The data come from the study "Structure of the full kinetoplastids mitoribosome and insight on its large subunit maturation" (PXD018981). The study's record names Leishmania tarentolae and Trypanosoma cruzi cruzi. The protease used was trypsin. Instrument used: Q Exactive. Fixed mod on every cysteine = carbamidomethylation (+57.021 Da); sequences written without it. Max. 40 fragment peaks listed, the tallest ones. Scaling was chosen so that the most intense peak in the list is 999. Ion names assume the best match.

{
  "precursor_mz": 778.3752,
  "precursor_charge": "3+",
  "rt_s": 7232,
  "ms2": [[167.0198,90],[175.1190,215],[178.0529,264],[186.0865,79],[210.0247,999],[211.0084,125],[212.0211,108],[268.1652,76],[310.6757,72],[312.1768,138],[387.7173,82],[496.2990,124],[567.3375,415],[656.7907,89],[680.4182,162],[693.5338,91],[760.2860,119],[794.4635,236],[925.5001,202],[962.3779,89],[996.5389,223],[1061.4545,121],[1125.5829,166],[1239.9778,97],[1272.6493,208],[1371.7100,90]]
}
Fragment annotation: 175.12 y(1) +R | 312.18 y(2) +H | 496.30 y(4) +AI | 567.34 y(5) +A | 680.42 y(6) +I | 794.46 y(7) +N | 925.50 y(8) +M | 996.54 y(9) +A | 1125.58 y(10) +E | 1272.65 y(11) +F | 1371.71 y(12) +V | 1061.45 b(11) | 760.29 b(8)-17 | 186.09 int. AN
Best hit: YGDGAANQGQVFEAMNIAAIHR, confident, 99%
Modified residues: none | Mass error: +0.8 ppm | Share of listed intensity explained: 53% | Measured neutral mass: 2332.104 Da | Cleavage: one end was not made by the enzyme